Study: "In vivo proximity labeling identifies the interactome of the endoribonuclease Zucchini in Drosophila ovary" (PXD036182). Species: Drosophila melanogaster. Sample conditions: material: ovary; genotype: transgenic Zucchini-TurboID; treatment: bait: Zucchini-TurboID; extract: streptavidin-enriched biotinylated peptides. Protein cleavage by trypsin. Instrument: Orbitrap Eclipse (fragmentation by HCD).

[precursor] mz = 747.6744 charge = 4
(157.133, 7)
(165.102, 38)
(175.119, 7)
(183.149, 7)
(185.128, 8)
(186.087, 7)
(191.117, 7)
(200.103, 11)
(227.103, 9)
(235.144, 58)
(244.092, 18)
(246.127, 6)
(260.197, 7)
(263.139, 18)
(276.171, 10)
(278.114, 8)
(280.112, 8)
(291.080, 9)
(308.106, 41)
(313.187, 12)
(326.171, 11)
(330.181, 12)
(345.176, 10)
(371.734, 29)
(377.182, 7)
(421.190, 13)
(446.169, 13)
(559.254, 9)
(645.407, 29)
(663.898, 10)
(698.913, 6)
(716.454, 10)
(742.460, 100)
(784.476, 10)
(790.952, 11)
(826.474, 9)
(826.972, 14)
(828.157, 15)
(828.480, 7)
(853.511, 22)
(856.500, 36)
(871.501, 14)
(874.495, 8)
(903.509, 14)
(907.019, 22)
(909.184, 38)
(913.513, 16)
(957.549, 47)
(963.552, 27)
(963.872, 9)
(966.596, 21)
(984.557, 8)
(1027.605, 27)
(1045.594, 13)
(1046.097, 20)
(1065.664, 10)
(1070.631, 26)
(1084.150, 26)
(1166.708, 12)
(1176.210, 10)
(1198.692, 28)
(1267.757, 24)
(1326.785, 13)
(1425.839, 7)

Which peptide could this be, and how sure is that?
VYNEMAIIKIAQSTVKQLTNPPLIFR (confident, 99%)

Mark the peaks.
175.119 y1, 645.407 y5, 742.460 y6, 371.734 y6 2+, 856.500 y7, 957.549 y8, 1070.631 y9, 1198.692 y10, 1326.785 y11, 663.898 y11 2+, 871.501 y15 2+, 907.019 y16 2+, 963.552 y17 2+, 1027.605 y18 2+, 1084.150 y19 2+, 1176.210 y21 2+, 784.476 y21 3+, 828.157 y22 3+, 909.184 y24 3+, 263.139 b2, 377.182 b3, 235.144 a2, 157.133 internal-AI-CO, 185.128 internal-AI, 200.103 internal-AQ, 244.092 internal-NE, 278.114 internal-YN, 313.187 internal-IAQ, 446.169 internal-NEMA

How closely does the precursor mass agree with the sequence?
The error is +0.2 ppm relative to the theoretical m/z of 747.6742.

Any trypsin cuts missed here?
The number of missed sites is 2: after K9 and K16.